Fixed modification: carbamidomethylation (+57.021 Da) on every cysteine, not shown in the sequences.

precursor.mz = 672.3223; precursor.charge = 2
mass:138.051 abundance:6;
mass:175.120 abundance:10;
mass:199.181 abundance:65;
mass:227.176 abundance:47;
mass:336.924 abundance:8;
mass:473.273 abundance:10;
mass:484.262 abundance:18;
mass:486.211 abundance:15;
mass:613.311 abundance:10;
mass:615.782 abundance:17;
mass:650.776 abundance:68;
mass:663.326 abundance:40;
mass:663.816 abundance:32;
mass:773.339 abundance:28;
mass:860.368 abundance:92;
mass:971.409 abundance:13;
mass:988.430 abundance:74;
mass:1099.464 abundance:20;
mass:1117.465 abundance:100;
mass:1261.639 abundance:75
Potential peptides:
1. ILEQSCEHTAR (near certain, 99%)
Mods: only the fixed ones
Theoretical neutral mass: 1342.6299 Da
Matched intensity: 65%
Bond coverage: 7 of 10
Species: Trichoplusia ni
Explained peaks: 175.120 [y1] | 199.181 [a2] | 227.176 [b2] | 484.262 [y4] | 486.211 [y8-NH3^2] | 613.311 [y5] | 615.782 [y10^2] | 663.326 [parent-H2O^2] | 663.816 [parent-NH3^2] | 773.339 [y6] | 971.409 [y8-NH3] | 988.430 [y8] | 1099.464 [y9-H2O] | 1117.465 [y9]

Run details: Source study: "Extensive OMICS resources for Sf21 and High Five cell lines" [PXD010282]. Species in the dataset: Spodoptera frugiperda and Trichoplusia ni. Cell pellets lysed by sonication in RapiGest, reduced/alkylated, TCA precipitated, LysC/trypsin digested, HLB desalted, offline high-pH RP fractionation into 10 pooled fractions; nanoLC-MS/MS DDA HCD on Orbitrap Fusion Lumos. Conditions of this sample: strain: High Five; material: cells; extract: tryptic peptides, high pH reversed-phase prefractionated; method: MaxQuant Andromeda peak list, HCD FTMS. Protease used: trypsin. Processing: isotope clusters collapsed and converted to charge 1; other peaks left as measured.